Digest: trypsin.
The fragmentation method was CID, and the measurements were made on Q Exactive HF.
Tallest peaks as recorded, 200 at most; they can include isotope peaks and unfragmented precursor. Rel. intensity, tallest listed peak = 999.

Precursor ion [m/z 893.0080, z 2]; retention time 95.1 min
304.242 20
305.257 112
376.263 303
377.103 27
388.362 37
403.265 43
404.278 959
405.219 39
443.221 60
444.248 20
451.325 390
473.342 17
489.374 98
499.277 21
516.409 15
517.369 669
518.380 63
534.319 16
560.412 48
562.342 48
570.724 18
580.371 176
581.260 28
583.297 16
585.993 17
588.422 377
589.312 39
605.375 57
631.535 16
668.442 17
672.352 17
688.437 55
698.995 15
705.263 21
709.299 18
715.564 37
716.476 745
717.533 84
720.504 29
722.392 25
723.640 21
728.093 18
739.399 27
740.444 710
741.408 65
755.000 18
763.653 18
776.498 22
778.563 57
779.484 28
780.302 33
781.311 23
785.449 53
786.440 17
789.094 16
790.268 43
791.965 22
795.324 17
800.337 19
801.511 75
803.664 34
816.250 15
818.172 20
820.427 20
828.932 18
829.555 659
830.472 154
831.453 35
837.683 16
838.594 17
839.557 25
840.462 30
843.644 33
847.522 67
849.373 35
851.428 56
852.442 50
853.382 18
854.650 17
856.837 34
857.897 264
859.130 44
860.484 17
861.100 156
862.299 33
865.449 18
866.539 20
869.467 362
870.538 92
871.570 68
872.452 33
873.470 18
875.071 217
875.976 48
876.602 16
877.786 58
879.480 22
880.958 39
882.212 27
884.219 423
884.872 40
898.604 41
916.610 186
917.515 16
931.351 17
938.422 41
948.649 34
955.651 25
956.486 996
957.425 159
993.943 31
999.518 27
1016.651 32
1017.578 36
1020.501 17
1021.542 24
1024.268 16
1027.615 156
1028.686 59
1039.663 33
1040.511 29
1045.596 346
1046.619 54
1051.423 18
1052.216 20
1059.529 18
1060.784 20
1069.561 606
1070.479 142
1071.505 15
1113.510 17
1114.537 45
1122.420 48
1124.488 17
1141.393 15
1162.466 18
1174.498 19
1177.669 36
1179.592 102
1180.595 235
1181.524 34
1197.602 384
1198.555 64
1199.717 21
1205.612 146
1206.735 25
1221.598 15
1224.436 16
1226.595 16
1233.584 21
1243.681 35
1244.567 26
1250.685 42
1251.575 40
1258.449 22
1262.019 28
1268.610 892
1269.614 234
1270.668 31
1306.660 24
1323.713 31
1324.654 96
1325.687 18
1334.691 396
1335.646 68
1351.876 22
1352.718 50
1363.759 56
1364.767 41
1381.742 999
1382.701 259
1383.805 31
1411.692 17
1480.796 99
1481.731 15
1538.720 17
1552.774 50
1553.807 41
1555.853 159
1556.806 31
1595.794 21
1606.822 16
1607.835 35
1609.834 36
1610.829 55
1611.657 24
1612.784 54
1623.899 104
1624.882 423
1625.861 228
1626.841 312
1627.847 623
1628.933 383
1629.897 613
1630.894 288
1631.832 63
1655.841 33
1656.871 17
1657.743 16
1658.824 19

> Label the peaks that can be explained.
m/z 451.325: y1+
m/z 580.371: y2+
m/z 869.467: y4+
m/z 956.486: y5+
m/z 1069.561: y6+
m/z 1197.602: y7+
m/z 1268.610: y8+
m/z 1381.742: y9+
m/z 404.278: b1+
m/z 517.369: b2+
m/z 588.422: b3+
m/z 716.476: b4+
m/z 829.555: b5+
m/z 916.610: b6+
m/z 1045.596: b7+
m/z 1205.612: b8+
m/z 1334.691: b9+
m/z 562.342: y2-H2O+
m/z 722.392: y3-H2O+
m/z 851.428: y4-H2O+
m/z 852.442: y4-NH3+
m/z 938.422: y5-H2O+
m/z 1179.592: y7-H2O+
m/z 1180.595: y7-NH3+
m/z 1250.685: y8-H2O+
m/z 1251.575: y8-NH3+
m/z 1363.759: y9-H2O+
m/z 898.604: b6-H2O+
m/z 1027.615: b7-H2O+
m/z 489.374: a2+
m/z 560.412: a3+
m/z 1177.669: a8+
m/z 518.380: b2+ isotope
m/z 1269.614: y8+ isotope
m/z 1364.767: y9-H2O+ isotope

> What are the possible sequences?
(+304.21)-VIAQLSEC(+57.02)EK(+304.21) (high, 99%)

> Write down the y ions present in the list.
y1, y2, y4, y5, y6, y7, y8 and y9.

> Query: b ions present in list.
b1, b2, b3, b4, b5, b6, b7, b8 and b9.

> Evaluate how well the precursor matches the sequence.
+0.9 ppm, based on a calculated m/z of 893.0072.

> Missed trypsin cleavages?
There are none.